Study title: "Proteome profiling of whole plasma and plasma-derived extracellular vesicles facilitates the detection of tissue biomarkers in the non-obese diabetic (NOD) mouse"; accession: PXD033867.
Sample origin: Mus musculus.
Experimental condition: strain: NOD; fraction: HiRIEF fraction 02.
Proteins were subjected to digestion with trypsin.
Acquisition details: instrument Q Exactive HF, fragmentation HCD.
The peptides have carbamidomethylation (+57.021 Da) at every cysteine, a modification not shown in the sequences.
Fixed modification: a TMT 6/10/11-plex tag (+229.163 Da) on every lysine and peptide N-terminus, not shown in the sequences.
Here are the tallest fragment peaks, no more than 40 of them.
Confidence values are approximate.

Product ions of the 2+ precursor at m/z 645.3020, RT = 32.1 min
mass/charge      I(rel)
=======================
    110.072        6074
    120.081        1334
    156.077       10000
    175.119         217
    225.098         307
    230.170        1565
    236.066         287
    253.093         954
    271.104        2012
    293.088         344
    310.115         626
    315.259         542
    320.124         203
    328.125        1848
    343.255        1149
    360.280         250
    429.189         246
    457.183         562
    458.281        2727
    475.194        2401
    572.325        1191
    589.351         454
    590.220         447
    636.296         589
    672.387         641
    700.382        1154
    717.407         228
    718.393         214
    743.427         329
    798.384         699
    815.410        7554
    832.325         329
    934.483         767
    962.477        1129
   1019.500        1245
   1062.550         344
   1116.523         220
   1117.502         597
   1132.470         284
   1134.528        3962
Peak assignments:
- y1+, 156.077
- y2+, 271.104
- y3+, 328.125
- y4+, 475.194
- y5+, 590.220
- y7+, 832.325
- b1+, 343.255
- b2+, 458.281
- b3+, 572.325
- b4+, 700.382
- b5+, 815.410
- b6+, 962.477
- b7+, 1019.500
- b8+, 1134.528
- y2-H2O+, 253.093
- y3-H2O+, 310.115
- y4-H2O+, 457.183
- b5-NH3+, 798.384
- b8-H2O+, 1116.523
- b8-NH3+, 1117.502
- a1+, 315.259
- a4+, 672.387
- a6+, 934.483
- precursor-H2O++, 636.296
- internal DFG, 320.124
- H immonium, 110.072
- F immonium, 120.081
- whole tag, 230.170
Candidates:
1) LDNQDFGDH | firm
Formula: C52[13C]4H81N14[15N]O20
Mass error: +0.6 ppm
Backbone bonds with an ion: 8 of 8
Protein's organism: Mus musculus
Order not fixed by the main ion series: none